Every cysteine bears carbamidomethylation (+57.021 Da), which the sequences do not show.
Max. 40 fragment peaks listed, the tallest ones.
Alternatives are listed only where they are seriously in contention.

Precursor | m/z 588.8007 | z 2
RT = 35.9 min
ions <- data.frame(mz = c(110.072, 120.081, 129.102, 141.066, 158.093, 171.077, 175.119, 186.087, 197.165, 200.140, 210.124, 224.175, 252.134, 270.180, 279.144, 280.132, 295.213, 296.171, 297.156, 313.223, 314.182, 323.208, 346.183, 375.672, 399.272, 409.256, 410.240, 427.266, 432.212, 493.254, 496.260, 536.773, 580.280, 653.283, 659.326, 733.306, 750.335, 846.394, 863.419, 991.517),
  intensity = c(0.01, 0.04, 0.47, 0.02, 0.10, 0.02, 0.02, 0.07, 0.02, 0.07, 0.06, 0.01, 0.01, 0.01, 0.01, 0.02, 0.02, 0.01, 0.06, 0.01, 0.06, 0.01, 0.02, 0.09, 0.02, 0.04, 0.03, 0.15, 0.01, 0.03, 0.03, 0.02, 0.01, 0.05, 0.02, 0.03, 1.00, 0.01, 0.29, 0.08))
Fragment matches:
* 120.081 = F immonium
* 158.093 = a2
* 175.119 = y1
* 186.087 = b2
* 200.140 = AK internal
* 296.171 = b3-H2O
* 297.156 = b3-NH3
* 313.223 = AKL internal
* 314.182 = b3
* 346.183 = y3
* 375.672 = y6++
* 399.272 = a4
* 409.256 = b4-H2O
* 410.240 = b4-NH3
* 427.266 = b4
* 432.212 = y7++
* 493.254 = y4
* 496.260 = y8++
* 653.283 = y5
* 733.306 = y6-NH3
* 750.335 = y6
* 846.394 = y7-NH3
* 863.419 = y7
* 991.517 = y8
Putative peptide: NAKLPCFNGR, 0.99
Modifications: only the fixed ones
Molecular formula: C50H81N17O14S
Precursor mass error: -0.1 ppm
Intensity explained: 76%
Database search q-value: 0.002
Observed mass: 1175.587 Da
Cleavage: one end was not made by the enzyme
Order not fixed by the main ion series: N1-A2, N8-G9

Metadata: Source species: Homo sapiens. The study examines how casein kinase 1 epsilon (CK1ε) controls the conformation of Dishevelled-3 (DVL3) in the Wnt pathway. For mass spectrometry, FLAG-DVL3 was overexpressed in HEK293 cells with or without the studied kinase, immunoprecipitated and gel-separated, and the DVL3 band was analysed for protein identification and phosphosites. Experimental condition: strain: HEK293; material: immunoprecipitated FLAG-DVL3 gel band from cells; genotype: FLAG-DVL3 overexpression; extract: TiO2 phosphopeptide enrichment; method: nanoLC-MS/MS DDA HCD, 65 min gradient. The proteins had been digested by trypsin. Fragmentation mode: HCD.